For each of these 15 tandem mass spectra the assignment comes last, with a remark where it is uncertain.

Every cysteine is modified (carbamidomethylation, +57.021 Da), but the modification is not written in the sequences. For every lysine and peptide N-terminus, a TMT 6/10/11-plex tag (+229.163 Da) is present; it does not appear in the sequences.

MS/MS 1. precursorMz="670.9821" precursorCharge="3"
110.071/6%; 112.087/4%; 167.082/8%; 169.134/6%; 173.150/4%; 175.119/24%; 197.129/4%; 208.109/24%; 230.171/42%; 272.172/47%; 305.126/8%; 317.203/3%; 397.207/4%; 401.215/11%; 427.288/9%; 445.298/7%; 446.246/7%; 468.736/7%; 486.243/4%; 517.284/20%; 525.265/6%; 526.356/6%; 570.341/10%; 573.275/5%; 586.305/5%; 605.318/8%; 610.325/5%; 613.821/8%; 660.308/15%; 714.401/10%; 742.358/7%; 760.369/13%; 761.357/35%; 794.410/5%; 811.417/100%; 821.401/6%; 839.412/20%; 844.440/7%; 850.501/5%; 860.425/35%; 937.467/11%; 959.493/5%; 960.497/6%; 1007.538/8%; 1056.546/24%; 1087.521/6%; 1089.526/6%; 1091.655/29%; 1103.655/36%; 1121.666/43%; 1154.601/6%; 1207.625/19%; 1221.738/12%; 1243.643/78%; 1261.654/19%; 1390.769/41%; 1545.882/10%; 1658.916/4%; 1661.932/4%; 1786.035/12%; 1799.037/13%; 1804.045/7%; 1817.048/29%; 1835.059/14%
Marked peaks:
* 110.071 = imm H
* 112.087 = imm R-NH3
* 175.119 = y1
* 230.171 = intact tag
* 317.203 = b1
* 446.246 = b2
* 486.243 = y4
* 517.284 = b3
* 573.275 = y5
* 586.305 = b4-H2O
* 660.308 = y6
* 760.369 = b6-H3PO4
* 761.357 = y7
* 860.425 = y8
* 959.493 = y9
* 960.497 = y9+i
* 1056.546 = y10
Assignment: SEASSS(ph)PPVVTSSSHSR
Posterior probability: 0.45
Other contenders: SEAS(ph)SSPPVVTSSSHSR, 0.30; SEASS(ph)SPPVVTSSSHSR, 0.25
Species: Homo sapiens

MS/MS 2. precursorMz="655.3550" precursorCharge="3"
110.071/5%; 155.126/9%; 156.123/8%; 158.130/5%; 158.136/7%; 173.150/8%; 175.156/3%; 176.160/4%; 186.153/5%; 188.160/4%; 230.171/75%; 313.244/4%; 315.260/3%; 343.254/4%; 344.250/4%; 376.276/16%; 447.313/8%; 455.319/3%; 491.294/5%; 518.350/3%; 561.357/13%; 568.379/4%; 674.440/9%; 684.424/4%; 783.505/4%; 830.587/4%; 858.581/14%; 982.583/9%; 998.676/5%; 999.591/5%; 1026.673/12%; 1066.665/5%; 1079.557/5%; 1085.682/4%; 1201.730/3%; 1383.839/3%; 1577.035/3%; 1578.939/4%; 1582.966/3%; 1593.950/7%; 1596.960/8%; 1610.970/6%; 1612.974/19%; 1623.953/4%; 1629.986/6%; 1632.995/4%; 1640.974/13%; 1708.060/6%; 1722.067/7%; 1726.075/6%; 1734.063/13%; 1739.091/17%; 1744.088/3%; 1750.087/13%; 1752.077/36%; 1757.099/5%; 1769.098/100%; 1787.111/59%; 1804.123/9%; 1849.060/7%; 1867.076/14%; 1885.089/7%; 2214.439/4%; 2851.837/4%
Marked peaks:
* 230.171 = intact tag
* 376.276 = y1
* 447.313 = y2
* 561.357 = y3
* 568.379 = b3-H2O
* 674.440 = y4
* 1079.557 = b7-H3PO4
Assignment: RLSTRS(ph)S(ph)ILNAK
Posterior probability: 0.25
Other contenders: RLS(ph)TRS(ph)SILNAK, 0.15; RLS(ph)TRSS(ph)ILNAK, 0.15; RLS(ph)T(ph)RSSILNAK, 0.10

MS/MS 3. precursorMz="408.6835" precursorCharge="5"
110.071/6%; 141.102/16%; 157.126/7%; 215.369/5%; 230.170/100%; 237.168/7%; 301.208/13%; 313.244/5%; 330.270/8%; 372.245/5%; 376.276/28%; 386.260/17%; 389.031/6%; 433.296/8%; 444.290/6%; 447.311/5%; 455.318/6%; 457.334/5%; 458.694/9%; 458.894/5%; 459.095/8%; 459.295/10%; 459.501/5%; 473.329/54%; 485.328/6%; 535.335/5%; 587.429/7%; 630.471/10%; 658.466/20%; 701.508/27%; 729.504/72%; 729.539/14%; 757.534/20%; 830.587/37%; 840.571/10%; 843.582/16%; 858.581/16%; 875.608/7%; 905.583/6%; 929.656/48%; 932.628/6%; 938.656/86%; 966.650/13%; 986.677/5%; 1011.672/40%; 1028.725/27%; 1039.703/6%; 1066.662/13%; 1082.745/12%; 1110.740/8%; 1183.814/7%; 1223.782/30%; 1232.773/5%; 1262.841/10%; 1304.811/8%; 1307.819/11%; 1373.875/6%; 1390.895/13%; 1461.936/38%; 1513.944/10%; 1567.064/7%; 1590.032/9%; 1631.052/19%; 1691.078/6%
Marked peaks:
* 110.071 = imm H
* 230.170 = intact tag
* 237.168 = y2^2
* 376.276 = y1
* 455.318 = y2-H2O
* 473.329 = y2
* 587.429 = b1
* 830.587 = y3
* 1567.064 = b5
Assignment: KKHQKPK
Posterior probability: 0.50

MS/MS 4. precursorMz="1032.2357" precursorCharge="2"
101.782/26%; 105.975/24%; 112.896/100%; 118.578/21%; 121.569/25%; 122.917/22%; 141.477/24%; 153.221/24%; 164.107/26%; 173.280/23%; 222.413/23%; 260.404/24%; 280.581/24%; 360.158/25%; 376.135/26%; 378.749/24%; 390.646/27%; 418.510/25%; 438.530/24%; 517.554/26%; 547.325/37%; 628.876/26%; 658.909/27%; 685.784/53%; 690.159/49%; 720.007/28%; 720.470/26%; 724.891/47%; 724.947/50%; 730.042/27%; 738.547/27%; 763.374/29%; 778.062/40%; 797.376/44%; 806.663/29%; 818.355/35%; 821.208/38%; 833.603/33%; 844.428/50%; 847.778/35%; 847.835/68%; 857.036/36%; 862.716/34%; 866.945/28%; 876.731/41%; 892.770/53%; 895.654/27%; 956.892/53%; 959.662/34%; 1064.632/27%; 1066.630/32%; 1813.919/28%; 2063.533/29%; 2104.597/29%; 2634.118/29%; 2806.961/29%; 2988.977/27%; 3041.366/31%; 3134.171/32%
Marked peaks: no ion series assigned
Assignment: no peptide assigned

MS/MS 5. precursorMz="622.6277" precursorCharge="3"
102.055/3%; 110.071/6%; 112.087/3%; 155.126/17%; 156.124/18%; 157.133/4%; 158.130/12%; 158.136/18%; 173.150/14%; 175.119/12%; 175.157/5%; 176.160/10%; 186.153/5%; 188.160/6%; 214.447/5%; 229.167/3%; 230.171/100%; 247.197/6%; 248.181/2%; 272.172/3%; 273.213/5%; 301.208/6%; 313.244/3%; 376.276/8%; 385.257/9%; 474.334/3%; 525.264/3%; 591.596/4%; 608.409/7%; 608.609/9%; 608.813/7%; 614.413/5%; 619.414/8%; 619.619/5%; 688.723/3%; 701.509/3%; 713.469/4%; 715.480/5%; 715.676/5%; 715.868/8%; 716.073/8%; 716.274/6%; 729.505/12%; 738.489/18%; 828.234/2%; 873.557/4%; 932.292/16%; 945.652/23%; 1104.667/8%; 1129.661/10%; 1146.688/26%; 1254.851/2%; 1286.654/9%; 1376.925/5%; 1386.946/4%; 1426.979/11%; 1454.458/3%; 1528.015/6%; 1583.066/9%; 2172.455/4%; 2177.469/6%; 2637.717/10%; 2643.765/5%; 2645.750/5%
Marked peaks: no ion series assigned
Assignment: not identified

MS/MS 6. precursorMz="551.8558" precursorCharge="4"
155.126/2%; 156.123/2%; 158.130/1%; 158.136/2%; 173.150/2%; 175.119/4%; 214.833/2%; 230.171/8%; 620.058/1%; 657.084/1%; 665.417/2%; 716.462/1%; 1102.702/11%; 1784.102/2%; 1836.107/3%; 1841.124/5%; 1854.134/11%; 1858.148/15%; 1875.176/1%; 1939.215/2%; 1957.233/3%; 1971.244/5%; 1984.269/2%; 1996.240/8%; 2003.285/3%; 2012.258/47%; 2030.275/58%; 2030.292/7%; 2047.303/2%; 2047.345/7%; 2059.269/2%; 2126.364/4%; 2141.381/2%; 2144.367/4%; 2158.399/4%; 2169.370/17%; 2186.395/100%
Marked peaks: no ion series assigned
Assignment: unknown

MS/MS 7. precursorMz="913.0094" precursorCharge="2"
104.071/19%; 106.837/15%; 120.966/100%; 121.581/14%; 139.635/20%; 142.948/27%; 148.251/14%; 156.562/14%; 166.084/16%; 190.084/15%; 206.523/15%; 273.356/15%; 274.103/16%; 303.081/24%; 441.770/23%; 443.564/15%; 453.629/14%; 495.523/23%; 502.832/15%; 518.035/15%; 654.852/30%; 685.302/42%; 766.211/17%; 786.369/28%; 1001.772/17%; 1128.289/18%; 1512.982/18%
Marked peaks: no ion series assigned
Assignment: no confident match

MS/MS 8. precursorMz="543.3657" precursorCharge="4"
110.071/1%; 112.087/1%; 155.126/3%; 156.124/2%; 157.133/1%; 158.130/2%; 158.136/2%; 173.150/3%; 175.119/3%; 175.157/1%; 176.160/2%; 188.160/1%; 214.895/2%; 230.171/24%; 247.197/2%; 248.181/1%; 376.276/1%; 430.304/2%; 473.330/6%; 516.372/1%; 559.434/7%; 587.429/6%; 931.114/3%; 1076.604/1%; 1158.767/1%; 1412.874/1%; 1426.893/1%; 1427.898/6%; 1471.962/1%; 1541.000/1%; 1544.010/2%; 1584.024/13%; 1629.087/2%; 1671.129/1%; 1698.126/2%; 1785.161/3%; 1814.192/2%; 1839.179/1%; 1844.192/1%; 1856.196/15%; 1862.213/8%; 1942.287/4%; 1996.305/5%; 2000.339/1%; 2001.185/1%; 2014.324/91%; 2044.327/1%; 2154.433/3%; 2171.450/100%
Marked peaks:
* 230.171 = intact tag
* 376.276 = y1
* 473.330 = y2
* 559.434 = a1
* 587.429 = b1
* 1584.024 = y8
* 1698.126 = b7
Assignment: KPGNKKQPK
Posterior probability: 0.55

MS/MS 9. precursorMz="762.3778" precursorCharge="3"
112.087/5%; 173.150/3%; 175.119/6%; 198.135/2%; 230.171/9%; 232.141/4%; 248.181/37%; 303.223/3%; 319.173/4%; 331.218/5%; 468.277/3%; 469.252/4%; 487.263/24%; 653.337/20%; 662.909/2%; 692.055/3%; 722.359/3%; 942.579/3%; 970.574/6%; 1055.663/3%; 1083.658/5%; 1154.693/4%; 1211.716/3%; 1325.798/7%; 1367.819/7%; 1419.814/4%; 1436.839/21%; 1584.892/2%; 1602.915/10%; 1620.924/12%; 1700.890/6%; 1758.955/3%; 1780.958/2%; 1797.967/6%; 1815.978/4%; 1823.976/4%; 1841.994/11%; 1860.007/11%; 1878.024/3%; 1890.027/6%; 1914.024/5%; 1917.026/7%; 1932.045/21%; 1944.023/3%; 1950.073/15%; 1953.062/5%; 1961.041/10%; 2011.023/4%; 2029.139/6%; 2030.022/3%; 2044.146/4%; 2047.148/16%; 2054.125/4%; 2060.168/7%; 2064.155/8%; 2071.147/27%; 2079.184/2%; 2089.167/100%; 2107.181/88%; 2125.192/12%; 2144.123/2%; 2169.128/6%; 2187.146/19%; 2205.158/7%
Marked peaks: no ion series assigned
Assignment: unknown

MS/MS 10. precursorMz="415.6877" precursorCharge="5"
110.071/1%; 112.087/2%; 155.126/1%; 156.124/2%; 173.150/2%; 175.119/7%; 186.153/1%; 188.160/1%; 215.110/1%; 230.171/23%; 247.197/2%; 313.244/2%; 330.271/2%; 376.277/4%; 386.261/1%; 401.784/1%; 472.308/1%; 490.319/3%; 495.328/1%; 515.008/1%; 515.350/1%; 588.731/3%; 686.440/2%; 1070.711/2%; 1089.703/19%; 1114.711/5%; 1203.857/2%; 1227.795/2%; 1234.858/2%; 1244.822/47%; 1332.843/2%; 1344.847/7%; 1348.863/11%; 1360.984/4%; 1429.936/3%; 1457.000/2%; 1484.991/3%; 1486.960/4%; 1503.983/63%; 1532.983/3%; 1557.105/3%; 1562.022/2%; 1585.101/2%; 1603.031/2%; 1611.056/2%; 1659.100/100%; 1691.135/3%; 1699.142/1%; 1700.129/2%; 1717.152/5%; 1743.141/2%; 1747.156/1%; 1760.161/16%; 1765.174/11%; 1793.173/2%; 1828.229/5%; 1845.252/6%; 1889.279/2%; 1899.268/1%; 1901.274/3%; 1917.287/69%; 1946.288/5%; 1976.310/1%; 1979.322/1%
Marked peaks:
* 230.171 = intact tag
* 376.277 = y1
* 472.308 = y2-H2O
* 490.319 = y2
* 686.440 = y4
* 1557.105 = a6
* 1585.101 = b6
* 1699.142 = b7
Assignment: KKSKPVNK
Posterior probability: 0.45

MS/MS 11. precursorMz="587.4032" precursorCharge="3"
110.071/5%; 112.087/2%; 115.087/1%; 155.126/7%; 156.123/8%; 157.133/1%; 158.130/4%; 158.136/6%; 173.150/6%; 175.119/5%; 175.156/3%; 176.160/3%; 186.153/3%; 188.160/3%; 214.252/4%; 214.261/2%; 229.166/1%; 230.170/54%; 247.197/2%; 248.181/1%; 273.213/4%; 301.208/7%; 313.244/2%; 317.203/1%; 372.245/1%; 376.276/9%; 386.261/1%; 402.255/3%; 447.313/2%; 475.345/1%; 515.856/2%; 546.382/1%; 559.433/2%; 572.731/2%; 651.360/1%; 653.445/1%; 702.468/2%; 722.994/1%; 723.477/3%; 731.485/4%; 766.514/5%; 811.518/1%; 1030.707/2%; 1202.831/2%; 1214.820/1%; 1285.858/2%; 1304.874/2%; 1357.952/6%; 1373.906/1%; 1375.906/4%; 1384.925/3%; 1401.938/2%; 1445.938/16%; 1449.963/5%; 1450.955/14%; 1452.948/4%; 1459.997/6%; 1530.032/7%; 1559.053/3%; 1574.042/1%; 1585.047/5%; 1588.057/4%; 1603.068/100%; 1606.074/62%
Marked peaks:
* 230.170 = intact tag
* 273.213 = a1
* 301.208 = b1
* 372.245 = b2
* 376.276 = y1
* 475.345 = y2
* 546.382 = y3
* 1214.820 = b6
* 1285.858 = b7
* 1384.925 = b8
* 1459.997 = y8
Assignment: AAGAKKAVK
Posterior probability: 0.70

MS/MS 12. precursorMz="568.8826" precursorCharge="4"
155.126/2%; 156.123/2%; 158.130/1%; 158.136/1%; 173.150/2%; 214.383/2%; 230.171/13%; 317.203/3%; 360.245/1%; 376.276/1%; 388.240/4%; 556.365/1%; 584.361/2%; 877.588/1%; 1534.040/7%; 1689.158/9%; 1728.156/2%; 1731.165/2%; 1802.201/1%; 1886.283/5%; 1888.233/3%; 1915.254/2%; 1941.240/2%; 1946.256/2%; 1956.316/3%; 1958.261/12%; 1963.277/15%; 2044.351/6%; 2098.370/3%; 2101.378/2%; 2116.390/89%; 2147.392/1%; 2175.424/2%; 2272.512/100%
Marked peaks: no ion series assigned
Assignment: not identified

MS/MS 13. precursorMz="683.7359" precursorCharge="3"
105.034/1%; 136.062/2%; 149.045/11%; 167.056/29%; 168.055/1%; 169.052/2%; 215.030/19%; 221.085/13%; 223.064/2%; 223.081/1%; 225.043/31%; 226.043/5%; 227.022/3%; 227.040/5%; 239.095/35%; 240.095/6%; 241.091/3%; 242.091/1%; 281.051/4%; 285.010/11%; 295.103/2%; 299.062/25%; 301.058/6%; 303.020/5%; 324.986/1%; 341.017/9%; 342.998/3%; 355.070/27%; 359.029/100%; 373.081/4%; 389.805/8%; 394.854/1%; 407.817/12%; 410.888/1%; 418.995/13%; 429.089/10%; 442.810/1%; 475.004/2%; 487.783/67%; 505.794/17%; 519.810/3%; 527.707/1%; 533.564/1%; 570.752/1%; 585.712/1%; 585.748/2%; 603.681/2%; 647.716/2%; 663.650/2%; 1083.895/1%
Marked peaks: no ion series assigned
Assignment: no confident match

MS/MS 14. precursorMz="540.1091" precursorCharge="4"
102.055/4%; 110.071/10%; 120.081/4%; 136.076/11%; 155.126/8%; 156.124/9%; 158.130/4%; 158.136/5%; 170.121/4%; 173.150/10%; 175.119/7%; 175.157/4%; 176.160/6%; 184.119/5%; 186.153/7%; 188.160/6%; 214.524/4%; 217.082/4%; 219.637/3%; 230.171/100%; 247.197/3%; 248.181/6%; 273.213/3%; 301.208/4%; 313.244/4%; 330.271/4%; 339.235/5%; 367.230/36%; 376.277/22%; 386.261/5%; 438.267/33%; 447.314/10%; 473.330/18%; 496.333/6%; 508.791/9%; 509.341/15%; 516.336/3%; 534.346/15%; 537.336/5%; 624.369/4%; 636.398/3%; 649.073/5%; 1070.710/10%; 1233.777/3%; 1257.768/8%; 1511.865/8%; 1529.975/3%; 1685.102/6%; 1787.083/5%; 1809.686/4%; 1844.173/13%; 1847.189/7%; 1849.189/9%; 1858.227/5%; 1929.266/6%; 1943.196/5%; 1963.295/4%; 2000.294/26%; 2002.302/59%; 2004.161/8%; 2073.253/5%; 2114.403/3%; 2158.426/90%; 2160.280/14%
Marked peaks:
* 230.171 = intact tag
* 273.213 = a1
* 301.208 = b1
* 376.277 = y1
* 473.330 = y2
* 1685.102 = b10
Assignment: AGPSLKTTLKPK
Posterior probability: 0.40

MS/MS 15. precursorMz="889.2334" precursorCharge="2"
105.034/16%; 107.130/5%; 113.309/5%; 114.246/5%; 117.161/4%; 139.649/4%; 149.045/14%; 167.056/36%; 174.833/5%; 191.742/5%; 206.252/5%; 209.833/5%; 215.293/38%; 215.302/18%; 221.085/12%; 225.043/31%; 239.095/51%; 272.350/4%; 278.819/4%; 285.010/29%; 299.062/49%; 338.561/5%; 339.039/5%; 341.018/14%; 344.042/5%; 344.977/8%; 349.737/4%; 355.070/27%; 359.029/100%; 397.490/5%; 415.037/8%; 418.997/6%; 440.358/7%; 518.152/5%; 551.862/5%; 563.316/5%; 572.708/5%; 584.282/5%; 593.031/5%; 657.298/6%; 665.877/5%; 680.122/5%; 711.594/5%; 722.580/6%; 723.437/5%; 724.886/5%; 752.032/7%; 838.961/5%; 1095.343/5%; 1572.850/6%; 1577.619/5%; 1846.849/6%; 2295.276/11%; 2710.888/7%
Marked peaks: no ion series assigned
Assignment: none found

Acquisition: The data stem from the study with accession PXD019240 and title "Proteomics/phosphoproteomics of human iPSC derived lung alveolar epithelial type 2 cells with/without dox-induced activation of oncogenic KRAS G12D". Taxon: Homo sapiens. Proteins were subjected to digestion with trypsin. The spectra were recorded on Q Exactive HF-X. Peaks come from MaxQuant's processed lists, in which most multiply charged fragments are given as 1+.